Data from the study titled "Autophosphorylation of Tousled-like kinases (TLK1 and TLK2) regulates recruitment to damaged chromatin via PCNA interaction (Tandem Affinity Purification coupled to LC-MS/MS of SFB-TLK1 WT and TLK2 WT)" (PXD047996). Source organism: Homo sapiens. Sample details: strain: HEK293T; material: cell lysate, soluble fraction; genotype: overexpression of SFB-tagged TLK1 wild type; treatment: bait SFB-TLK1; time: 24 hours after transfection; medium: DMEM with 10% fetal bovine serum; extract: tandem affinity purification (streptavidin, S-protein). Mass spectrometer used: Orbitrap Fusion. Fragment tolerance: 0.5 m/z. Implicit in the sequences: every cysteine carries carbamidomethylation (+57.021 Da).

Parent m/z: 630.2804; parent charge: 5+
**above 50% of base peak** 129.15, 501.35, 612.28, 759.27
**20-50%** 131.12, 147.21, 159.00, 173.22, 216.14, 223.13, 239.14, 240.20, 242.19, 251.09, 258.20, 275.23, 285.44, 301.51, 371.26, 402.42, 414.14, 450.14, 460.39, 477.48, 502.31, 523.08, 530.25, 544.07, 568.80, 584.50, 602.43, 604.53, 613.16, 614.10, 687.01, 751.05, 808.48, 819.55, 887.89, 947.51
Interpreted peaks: nothing assigned
Candidate peptides: none found